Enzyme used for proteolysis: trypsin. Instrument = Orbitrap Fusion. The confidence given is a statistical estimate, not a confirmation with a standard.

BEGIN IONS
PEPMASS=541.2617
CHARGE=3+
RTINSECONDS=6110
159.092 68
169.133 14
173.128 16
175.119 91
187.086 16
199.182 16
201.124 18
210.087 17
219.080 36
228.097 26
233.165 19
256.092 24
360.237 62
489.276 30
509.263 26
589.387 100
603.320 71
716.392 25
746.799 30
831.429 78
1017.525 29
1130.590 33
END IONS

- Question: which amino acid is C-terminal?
  Arginine, symbol R.

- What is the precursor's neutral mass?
  Evaluating 3 × (m/z − 1.00728) gives 1620.763 Da.

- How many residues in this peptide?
  14 residues long.

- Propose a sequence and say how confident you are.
  DGTAM[Oxidation]LWDLNEGKR
Est. probability: 0.99

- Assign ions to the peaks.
  imm(W): 159.09
y1: 175.12
internal AM[Oxidation]: 219.08
b3-H2O: 256.09
y3: 360.24
y4: 489.28
y8 2+: 509.26
y5: 603.32
y6: 716.39
y7: 831.43
y8: 1017.53
y9: 1130.59

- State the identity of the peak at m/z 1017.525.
  m/z: 1017.525 | Ion: y8 | Description: the last 8 residues (WDLNEGKR), charge 1+

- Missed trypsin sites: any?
  The chain stayed uncut after K13, which makes 1.

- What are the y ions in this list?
  y1, y3, y4, y5, y6, y7, y8 and y9.

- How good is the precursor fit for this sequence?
  We calculate m/z 541.2595, so the error is +4.1 ppm.